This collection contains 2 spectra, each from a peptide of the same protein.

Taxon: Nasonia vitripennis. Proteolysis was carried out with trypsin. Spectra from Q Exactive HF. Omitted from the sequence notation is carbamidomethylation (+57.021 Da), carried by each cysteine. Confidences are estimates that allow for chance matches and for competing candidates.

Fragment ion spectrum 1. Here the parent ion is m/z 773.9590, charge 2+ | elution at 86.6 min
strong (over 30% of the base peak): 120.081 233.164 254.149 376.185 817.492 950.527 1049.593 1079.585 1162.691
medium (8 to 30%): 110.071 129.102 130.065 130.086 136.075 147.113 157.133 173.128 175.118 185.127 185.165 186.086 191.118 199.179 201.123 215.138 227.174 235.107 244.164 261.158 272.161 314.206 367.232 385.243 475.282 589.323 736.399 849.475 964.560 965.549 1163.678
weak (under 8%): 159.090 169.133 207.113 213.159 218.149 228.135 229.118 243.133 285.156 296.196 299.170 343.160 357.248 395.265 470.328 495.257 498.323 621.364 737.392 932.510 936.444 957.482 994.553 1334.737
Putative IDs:
#1 LASILVTIFNTNLK (prob. 90%)
Identified fragments: y1 147.113; y4 475.282; y5 589.323; y6 736.399; y7 849.475; y8 950.527; y9 1049.593; y10 1162.691; b2 185.127; b3 272.161; b4 385.243; b5 498.323; y1-H2O 129.102; y1-NH3 130.086; y8-H2O 932.510; b3-H2O 254.149; b4-H2O 367.232; a2 157.133; a3 244.164; a4 357.248; a5 470.328; internal-SIL-H2O 296.196; internal-SIL 314.206; Imm-F 120.081

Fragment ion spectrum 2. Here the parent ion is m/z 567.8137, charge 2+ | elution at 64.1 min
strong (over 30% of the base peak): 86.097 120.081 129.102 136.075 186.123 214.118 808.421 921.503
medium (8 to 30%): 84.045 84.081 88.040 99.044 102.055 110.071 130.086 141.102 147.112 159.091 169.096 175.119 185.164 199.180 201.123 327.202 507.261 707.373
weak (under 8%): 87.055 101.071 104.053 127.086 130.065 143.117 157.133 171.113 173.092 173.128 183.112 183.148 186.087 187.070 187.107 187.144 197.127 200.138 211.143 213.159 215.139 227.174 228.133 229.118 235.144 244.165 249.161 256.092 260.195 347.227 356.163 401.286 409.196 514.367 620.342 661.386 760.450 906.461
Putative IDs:
#1 NVLTSLCSLK (prob. 99%)
Identified fragments: y1 147.112; y2 260.195; y3 347.227; y4 507.261; y5 620.342; y6 707.373; y7 808.421; y8 921.503; b2 214.118; b3 327.202; y1-H2O 129.102; y1-NH3 130.086; a1 87.055; a2 186.123; internal-SL-CO 173.128; internal-SL-H2O 183.112; internal-VL-CO 185.164; internal-LT-CO 187.144; internal-LT-H2O 197.127; internal-SL 201.123; internal-VL 213.159; internal-LT 215.139; Imm-K-NH3 84.081; Imm-L/I 86.097

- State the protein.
  Proteasome activator complex subunit 4 (A0A7M7J081).